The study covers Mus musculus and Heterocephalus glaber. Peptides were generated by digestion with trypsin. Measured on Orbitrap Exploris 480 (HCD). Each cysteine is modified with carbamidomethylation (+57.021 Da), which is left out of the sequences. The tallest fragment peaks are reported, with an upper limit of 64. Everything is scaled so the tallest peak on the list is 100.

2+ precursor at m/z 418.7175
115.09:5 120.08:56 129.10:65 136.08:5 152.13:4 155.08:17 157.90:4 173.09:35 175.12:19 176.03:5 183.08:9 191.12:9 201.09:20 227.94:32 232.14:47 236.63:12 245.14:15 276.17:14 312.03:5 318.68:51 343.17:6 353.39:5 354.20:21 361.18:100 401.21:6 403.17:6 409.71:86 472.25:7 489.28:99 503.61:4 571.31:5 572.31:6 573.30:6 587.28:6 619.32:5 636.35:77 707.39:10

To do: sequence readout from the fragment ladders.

Precursor m/z = 418.7175, charge = 2+, neutral mass = 835.420 Da.

y-ion ladder, read starting at the C-terminus, from H2O plus a proton (19.018):
y1 175.12: +156.10 = R
y2 232.14: +57.02 = G
y3 361.18: +129.04 = E
y4 489.28: +128.10 = K
y5 636.35: +147.07 = F
y6 707.39: +71.04 = A
Subtract the last y ion from the whole peptide (MH+): 129.04 = E

The peptide EAFKEGR is the match, with a theoretical mass of 835.419 Da.

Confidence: almost certain
Peak annotations: 175.12 y_1; 232.14 y_2; 361.18 y_3; 489.28 y_4; 245.14 y_4²⁺; 636.35 y_5; 318.68 y_5²⁺; 707.39 y_6; 354.20 y_6²⁺; 201.09 b_2; 343.17 y_3-H2O; 472.25 y_4-NH3; 236.63 y_4-NH3²⁺; 619.32 y_5-NH3; 183.08 b_2-H2O; 587.28 b_5-H2O; 173.09 a_2; 409.71 p-H2O²⁺; 276.17 int FK; 120.08 Imm-F